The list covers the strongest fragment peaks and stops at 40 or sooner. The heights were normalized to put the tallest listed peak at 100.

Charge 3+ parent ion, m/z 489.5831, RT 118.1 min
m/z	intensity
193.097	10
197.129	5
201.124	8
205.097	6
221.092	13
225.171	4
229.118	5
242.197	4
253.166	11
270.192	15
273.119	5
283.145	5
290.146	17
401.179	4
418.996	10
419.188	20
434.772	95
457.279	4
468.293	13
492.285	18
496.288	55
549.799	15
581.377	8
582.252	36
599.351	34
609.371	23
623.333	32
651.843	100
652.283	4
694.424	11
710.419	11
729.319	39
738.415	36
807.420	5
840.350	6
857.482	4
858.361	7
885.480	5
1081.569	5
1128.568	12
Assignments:
496.29 → b4
729.32 → y5
738.42 → b6
582.25 → y4
609.37 → b5
419.19 → y3
290.15 → y2
270.19 → b2
468.29 → a4
253.17 → b2-NH3
710.42 → a6
581.38 → a5
858.36 → y6
840.35 → y6-H2O
273.12 → y2-NH3
885.48 → b7
401.18 → y3-H2O
857.48 → a7
242.20 → a2
First choice: RIPELEFYEDR
Confidence in the match: 0.99
Other contenders: none
Molecular formula: C66H99N17O21; Intensity explained: 44%; Bond coverage: 7 of 10; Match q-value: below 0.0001; Protein: Ribosome-binding factor A (rbfA, Q8KFT0); Taxon: Chlorobaculum tepidum

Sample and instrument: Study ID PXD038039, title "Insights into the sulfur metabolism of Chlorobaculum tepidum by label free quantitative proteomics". Organism(s): Chlorobaculum tepidum TLS. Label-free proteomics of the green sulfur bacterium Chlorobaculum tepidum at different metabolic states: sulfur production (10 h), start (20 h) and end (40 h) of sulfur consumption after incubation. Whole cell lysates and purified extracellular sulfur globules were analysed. The sample: material: whole cell lysate; time: 40 hours post incubation. Proteins were proteolysed with trypsin. For these spectra the fragmentation method was HCD.